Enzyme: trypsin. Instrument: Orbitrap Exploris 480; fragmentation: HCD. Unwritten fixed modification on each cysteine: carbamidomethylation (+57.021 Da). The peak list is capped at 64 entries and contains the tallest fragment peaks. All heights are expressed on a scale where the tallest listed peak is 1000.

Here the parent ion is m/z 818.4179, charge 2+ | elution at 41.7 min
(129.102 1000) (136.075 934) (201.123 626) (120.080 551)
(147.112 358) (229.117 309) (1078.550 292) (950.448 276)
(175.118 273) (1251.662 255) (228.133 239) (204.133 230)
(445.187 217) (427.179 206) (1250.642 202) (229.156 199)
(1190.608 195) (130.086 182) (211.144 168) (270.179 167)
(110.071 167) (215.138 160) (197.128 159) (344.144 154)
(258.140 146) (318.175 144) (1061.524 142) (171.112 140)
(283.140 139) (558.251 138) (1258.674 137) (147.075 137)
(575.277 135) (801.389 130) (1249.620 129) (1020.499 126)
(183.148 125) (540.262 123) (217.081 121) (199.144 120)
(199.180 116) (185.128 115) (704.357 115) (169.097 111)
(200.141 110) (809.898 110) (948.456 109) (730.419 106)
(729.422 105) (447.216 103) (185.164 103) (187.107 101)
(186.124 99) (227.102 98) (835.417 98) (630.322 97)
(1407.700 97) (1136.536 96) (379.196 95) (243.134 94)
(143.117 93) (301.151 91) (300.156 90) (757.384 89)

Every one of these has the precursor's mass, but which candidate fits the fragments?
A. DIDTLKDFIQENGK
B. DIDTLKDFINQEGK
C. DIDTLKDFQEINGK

DIDTLKDFIQENGK, option A. Match counts for b and y ions: 15 for A, 13 for B and 13 for C.

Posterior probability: 0.99
Peak labels: 120.080 F immonium, 129.102 y1-H2O, 130.086 y1-NH3, 147.112 y1, 186.124 y2-H2O, 187.107 y2-NH3, 197.128 internal TL-H2O, 201.123 a2, 204.133 y2, 215.138 internal TL, 217.081 internal DT, 229.117 b2, 301.151 y3-NH3, 318.175 y3, 344.144 b3, 427.179 b4-H2O, 445.187 b4, 447.216 y4, 540.262 b5-H2O, 558.251 y5-NH3, 575.277 y5, 704.357 y12²⁺, 801.389 b7, 809.898 precursor-NH3²⁺, 835.417 y7, 948.456 b8, 950.448 y8, 1061.524 y9-NH3, 1078.550 y9, 1407.700 y12